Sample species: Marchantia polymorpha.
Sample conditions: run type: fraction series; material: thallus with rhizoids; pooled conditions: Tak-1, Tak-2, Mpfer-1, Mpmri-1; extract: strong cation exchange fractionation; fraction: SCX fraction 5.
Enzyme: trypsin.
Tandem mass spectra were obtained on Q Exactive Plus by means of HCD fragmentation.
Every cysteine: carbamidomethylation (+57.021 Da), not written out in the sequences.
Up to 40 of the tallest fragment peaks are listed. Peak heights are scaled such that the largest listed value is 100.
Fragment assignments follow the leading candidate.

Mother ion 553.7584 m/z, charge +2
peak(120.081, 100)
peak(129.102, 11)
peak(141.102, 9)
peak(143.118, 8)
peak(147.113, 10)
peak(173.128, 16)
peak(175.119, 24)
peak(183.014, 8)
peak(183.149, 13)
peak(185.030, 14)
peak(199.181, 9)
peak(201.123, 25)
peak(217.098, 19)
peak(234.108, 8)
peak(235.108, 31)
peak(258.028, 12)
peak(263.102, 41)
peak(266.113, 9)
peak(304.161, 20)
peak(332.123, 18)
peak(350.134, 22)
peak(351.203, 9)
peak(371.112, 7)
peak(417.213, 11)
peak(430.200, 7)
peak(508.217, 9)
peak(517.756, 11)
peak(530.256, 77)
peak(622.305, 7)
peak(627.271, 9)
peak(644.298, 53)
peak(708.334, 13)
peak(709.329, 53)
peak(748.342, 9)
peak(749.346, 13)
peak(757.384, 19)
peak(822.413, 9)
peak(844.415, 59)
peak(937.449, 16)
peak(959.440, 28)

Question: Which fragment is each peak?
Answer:
175.119 y1
304.161 y2
530.256 y4
644.298 y5
757.384 y6
844.415 y7
959.440 y8
263.102 b2
350.134 b3
627.271 y5-17
332.123 b3-18
235.108 a2
173.128 SL-28 internal
201.123 SL internal
120.081 immonium F

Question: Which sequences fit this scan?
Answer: FDSLNPEER
Probability correct: 99%
Alternatives: none found